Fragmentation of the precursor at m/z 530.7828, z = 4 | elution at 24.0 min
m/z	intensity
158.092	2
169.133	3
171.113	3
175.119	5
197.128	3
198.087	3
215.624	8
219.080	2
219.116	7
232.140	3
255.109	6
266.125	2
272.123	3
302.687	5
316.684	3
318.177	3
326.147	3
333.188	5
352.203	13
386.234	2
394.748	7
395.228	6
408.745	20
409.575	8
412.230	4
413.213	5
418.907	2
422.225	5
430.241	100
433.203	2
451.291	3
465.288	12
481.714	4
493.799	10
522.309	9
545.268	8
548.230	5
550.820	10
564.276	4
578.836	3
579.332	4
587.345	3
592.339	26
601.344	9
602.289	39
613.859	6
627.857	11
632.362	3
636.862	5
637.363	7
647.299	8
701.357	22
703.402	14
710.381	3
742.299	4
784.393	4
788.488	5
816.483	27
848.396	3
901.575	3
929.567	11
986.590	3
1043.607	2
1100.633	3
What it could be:
* AGHRPIALIGGGTAM[Oxidation]VGDPTGR - 99%
PTMs: oxidation on M15; Monoisotopic mass: 2119.0957 Da; Error: +3.0 ppm; Bond coverage: 18 of 21; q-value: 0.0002; Source protein: Tyrosine--tRNA ligase (tyrS, A3DDC9); Location: 62-83; Order taken from the database: A1-H3, P5-I6
Assignments: 430.241 -> y4, 602.289 -> y6, 816.483 -> b8, 592.339 -> b13-18^2+, 701.357 -> y7, 408.745 -> b8^2+, 703.402 -> b7, 352.203 -> b7^2+, 465.288 -> b9^2+, 929.567 -> b9, 627.857 -> b14-18^2+, 493.799 -> b10^2+, 550.820 -> b12^2+, 601.344 -> b13^2+, 522.309 -> b11^2+, 545.268 -> y5, 215.624 -> y4^2+, 637.363 -> b14^2+ 13C, 636.862 -> b14^2+, 788.488 -> a8, 413.213 -> y4-17, 175.119 -> y1, 333.188 -> y3, 422.225 -> b4, 784.393 -> y8-64, 412.230 -> y4-18, 316.684 -> b6^2+, 232.140 -> y2, 710.381 -> b15^2+, 848.396 -> y8, 901.575 -> a9, 171.113 -> int(IG), 1100.633 -> b12, 986.590 -> b10, 632.362 -> b6, 272.123 -> int(VGD), 158.092 -> y1-17, 219.080 -> int(AM[Oxidation]), 1043.607 -> b11, 266.125 -> b3

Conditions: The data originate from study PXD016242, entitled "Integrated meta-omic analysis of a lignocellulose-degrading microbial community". The sample: organism: SEM1b microbial consortium (Ruminiclostridium thermocellum, Coprothermobacter proteolyticus, Methanothermobacter thermautotrophicus and others); material: cells from culture; medium: spruce cellulose medium; time: 23 h. Digest: trypsin. How were the spectra acquired? On Q Exactive, using HCD.